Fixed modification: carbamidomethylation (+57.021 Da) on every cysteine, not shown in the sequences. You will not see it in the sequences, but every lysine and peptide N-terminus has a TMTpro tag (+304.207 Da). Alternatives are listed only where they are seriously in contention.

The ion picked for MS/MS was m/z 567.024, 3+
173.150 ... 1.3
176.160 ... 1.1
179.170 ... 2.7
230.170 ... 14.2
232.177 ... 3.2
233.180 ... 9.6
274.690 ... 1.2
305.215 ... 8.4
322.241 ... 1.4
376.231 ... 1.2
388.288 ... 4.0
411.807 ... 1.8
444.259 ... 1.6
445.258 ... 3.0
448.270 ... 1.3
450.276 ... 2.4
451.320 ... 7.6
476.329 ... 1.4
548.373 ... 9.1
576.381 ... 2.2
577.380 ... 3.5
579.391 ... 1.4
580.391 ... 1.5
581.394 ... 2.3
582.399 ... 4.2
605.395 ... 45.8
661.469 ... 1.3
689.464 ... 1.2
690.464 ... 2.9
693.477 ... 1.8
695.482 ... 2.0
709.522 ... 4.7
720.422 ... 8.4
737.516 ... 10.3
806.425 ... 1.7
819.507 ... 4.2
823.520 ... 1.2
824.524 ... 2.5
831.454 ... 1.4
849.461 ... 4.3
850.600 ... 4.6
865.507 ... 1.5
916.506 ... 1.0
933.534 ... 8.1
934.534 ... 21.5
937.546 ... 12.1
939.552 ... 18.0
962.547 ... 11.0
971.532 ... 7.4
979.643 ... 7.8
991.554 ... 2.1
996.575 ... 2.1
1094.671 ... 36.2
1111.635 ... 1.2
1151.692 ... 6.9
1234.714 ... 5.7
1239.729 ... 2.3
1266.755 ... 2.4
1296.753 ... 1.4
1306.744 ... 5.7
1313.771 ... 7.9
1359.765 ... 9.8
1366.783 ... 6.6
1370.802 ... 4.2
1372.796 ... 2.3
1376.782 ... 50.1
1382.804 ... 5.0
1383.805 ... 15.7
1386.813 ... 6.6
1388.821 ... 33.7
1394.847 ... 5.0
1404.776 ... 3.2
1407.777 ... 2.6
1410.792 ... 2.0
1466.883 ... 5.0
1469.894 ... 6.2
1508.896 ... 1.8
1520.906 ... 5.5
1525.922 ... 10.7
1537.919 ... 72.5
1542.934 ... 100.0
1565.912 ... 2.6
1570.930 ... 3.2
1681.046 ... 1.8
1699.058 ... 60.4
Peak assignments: 274.690 is y2²⁺, 305.215 is tag ion, 451.320 is y1, 548.373 is y2, 605.395 is y3, 709.522 is a1, 720.422 is y4, 737.516 is b1, 831.454 is y5-H2O, 849.461 is y5, 850.600 is b2, 962.547 is y6, 979.643 is b3, 1094.671 is b4, 1151.692 is b5, 1699.058 is precursor
Candidate sequences: {"KLEDGPK": "99%"}
Mods: only the fixed ones; Formula: C58[13C]21H134N12[15N]6O21; Share of listed intensity explained: 30%; Bonds covered: 6 of 6; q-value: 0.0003; Protein's organism: Python bivittatus; Observed mass: 1698.050 Da

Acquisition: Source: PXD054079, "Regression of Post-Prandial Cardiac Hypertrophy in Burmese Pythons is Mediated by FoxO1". Sample from Python bivittatus. Sample conditions: material: heart ventricle tissue; mixed: pooled feeding timepoints (TMT multiplex). The protease used was trypsin. Recorded on Q Exactive HF-X. Multiply charged fragments may be listed at their singly charged m/z, since the data were charge-deconvoluted.